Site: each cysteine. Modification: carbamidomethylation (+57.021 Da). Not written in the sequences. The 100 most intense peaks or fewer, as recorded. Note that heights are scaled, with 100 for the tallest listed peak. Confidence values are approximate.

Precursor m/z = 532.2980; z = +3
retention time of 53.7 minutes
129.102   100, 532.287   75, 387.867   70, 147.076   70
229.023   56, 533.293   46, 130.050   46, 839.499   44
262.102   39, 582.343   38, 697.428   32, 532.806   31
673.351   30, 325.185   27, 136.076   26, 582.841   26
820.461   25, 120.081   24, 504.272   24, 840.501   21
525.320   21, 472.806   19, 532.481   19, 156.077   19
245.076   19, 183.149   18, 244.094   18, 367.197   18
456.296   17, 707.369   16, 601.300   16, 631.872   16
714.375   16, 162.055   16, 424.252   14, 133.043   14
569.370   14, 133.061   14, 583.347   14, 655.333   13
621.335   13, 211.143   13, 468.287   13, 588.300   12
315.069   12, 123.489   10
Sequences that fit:
#1 KESKGPIVPLNVADQ | very likely
Mods: none
Molecular formula: C70H119N19O23
Mass error: -0.3 ppm
Protein match: Solute carrier family 12 member 2 (SLC12A2, P55011)
Position in protein: 992-1006
Observed mass: 1593.872 Da
Annotation:
147.076 y1
262.102 y2
839.499 b8
525.320 b10^2+
582.343 b11^2+
631.872 b12^2+
130.050 y1-NH3
244.094 y2-H2O
245.076 y2-NH3
325.185 int(PLN)
424.252 int(VPLN)
582.841 b11^2+ iso1
583.347 b11^2+ iso2
840.501 b8 iso1

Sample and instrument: Species of origin: Homo sapiens. Sample conditions: material: frontal cortex; clinical group: Alzheimer's disease. The digestion used Lys-N. Fragment spectra were generated by HCD and measured on Orbitrap Eclipse.